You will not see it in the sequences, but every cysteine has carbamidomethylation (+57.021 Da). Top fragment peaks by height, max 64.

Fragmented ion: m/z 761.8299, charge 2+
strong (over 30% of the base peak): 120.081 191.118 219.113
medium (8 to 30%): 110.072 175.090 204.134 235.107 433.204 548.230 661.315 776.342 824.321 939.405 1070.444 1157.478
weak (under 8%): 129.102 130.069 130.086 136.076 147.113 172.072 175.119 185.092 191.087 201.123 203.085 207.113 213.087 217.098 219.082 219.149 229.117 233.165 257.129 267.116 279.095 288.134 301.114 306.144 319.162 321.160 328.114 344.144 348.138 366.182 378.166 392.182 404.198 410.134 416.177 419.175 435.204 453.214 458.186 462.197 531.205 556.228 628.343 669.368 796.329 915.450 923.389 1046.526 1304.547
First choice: FAFSMYDLDNDGK
ID confidence: 99%
Mods: none | Formula: C68H95N15O23S | Theoretical neutral mass: 1521.6446 Da | Share of listed intensity explained: 79% | Bond coverage: 11 of 12
Ions assigned:
ion	m/z
immonium F	120.081
y(1)-H2O	129.102
y(1)-NH3	130.086
immonium Y	136.076
y(1)	147.113
int. SM-CO	191.087
a(2)	191.118
int. DL-CO	201.123
y(2)	204.134
int. FS-CO	207.113
int. FS-H2O	217.098
int. SM	219.082
b(2)	219.113
int. DL	229.117
int. FS	235.107
int. YD	279.095
int. AFS-H2O	288.134
int. AFS	306.144
y(3)	319.162
int. DLD	344.144
b(3)	366.182
int. YDL	392.182
y(4)-NH3	416.177
y(4)	433.204
b(4)-H2O	435.204
b(4)	453.214
int. DLDN	458.186
y(5)-NH3	531.205
y(5)	548.230
y(6)	661.315
y(7)	776.342
y(8)	939.405
y(9)	1070.444
y(10)	1157.478
y(11)	1304.547

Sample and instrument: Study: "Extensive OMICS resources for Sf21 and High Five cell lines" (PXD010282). The study's record names Spodoptera frugiperda and Trichoplusia ni. Sample details: strain: Sf21; material: cells; extract: tryptic peptides, high pH reversed-phase prefractionated; method: MaxQuant Andromeda peak list, HCD FTMS. enzyme=trypsin. The peak lists were processed by MaxQuant, which moves fragments of known charge to their 1+ m/z.